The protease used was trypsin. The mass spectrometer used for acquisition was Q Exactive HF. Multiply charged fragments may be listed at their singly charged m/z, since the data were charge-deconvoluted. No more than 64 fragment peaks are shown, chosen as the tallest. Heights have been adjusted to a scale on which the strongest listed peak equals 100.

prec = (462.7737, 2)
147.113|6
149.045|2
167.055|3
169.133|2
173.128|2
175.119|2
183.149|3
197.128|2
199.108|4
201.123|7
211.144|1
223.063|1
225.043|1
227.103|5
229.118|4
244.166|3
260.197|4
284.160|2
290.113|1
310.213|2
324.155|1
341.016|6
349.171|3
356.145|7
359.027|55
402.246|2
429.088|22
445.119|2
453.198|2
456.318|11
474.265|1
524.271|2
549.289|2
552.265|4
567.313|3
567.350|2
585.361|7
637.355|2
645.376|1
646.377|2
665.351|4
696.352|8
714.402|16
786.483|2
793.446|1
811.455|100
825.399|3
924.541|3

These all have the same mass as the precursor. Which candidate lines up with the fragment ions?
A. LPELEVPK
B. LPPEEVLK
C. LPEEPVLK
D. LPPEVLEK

C, i.e. LPEEPVLK.

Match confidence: 99%
Peak assignments:
  811.46 y7+
  714.40 y6+
  456.32 y4+
  356.15 internal PEE
  585.36 y5+
  147.11 y1+
  227.10 internal PE
  665.35 b6+
  199.11 internal PE-CO
  552.27 internal PEEPV
  260.20 y2+
  924.54 prec+
  183.15 a2+
  567.35 y5-H2O+
  637.36 a6+
  197.13 internal PV
  169.13 internal PV-CO
  453.20 internal PEEP
  310.21 internal PVL
  211.14 b2+
  793.45 y7-H2O+